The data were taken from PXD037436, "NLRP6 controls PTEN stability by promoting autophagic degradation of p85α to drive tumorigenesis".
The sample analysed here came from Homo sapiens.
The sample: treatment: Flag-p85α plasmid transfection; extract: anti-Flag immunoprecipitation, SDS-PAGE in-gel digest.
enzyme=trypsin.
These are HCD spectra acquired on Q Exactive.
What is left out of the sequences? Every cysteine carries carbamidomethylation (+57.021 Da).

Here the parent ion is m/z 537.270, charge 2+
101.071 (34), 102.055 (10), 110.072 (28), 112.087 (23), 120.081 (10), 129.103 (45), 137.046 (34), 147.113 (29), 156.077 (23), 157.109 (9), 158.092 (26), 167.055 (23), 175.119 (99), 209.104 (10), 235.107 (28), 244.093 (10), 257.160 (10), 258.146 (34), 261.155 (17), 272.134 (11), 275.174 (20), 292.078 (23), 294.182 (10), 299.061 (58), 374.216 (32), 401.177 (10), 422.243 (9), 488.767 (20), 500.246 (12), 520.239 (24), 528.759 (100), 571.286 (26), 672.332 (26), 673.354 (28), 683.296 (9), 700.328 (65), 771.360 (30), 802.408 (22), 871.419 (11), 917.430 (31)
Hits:
* RDEVAEAQR: 99%
Mods: none
Formula: C42H72N16O17
Calculated mass: 1072.5261 Da
Intensity explained: 56%
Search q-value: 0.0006
Observed mass: 1072.525 Da
Ions assigned: {"528.759": "parent-NH3 2+", "175.119": "y1", "700.328": "b6", "101.071": "imm. Q", "374.216": "y3", "917.430": "y8", "771.360": "b7", "673.354": "y6", "571.286": "b5", "672.332": "a6", "158.092": "y1-NH3", "112.087": "imm. R-NH3", "802.408": "y7", "500.246": "b4", "272.134": "b2", "401.177": "b3", "102.055": "imm. E", "157.109": "y1-H2O", "683.296": "b6-NH3"}